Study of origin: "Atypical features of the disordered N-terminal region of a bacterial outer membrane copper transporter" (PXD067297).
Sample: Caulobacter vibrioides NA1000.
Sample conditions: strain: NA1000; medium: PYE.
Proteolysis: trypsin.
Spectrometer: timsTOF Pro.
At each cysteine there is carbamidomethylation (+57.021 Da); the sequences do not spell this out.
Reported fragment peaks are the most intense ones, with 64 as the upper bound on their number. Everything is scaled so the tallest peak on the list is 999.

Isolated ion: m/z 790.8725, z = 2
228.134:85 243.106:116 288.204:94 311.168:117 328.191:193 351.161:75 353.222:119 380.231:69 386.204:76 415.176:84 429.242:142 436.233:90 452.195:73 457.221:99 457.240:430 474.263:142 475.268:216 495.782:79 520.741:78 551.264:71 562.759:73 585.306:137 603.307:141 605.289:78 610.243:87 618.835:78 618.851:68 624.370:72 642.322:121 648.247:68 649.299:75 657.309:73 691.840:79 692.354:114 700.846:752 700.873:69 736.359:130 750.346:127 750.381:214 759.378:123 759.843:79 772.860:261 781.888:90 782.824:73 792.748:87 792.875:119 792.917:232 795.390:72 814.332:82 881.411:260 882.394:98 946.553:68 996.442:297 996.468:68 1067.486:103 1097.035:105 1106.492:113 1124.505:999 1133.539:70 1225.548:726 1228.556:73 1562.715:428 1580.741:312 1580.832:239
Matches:
  GANLTGADMFEADLR	almost certain
PTMs: none; Elemental formula: C66H105N19O24S; Error: +0.2 ppm; Intensity explained: 44%; Bond coverage: 10 of 14; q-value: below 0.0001; Observed mass: 1579.730 Da; Order taken from the database: G1-N3, A12-D13, L14-R15
Ion assignments: 1124.505 = y10 | 1225.548 = y11 | 457.240 = b5 | 1580.741 = parent | 996.442 = y8 | 881.411 = y7 | 750.381 = y6 | 429.242 = a5 | 474.263 = y4 | 603.307 = y5 | 585.306 = b7 | 243.106 = b3 | 1106.492 = y10-H2O | 1067.486 = y9 | 288.204 = y2 | 814.332 = b9-NH3 | 386.204 = y3-NH3 | 562.759 = y10 2+